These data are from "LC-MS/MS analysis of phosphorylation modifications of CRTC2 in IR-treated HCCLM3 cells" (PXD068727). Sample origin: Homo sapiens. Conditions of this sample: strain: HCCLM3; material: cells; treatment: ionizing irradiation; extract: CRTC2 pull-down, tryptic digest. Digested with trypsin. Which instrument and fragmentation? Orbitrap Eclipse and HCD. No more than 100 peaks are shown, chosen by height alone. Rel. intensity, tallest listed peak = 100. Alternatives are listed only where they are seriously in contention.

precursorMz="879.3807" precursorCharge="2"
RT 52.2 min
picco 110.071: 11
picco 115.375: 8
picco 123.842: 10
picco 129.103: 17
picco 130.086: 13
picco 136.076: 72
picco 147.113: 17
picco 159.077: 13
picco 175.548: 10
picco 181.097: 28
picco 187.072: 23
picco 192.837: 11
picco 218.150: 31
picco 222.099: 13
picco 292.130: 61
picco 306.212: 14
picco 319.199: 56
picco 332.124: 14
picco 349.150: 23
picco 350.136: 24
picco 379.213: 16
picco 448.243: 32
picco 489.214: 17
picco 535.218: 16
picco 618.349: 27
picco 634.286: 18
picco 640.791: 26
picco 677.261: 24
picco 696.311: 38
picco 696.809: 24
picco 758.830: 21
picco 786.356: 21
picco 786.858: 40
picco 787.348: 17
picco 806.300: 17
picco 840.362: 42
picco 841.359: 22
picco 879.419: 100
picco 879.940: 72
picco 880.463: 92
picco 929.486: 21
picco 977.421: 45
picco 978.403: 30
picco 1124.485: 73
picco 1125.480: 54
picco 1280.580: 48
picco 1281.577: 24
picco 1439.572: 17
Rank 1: GEYQGVFHC[+119.0041]AVETAK (prob. 0.90)
Modifications: cysteinylation on C9
Share of listed intensity explained: 63%
Bond coverage: 12 of 14
Source protein: Mitochondrial dicarboxylate carrier (SLC25A10, Q9UBX3)
Species: Homo sapiens
Neutral mass: 1756.747 Da
Residues whose order the peaks leave open: G1-E2, A10-V11
Assigned peaks:
m/z 110.07: immonium H
m/z 129.10: y1-H2O
m/z 130.09: y1-NH3
m/z 136.08: immonium Y
m/z 147.11: y1
m/z 159.08: a2
m/z 187.07: b2
m/z 218.15: y2
m/z 292.13: int YQ
m/z 319.20: y3
m/z 332.12: b3-H2O
m/z 349.15: int YQG
m/z 350.14: b3
m/z 448.24: y4
m/z 489.21: y8 2+
m/z 535.22: b5
m/z 618.35: y6
m/z 634.29: b6
m/z 640.79: y11 2+
m/z 696.31: y12-NH3 2+
m/z 696.81: y12-NH3 2+ isotope
m/z 786.36: y13 2+
m/z 840.36: y7
m/z 841.36: y7 isotope
m/z 977.42: y8
m/z 1124.49: y9
m/z 1125.48: y9 isotope
m/z 1280.58: y11
m/z 1281.58: y11 isotope
m/z 1439.57: b12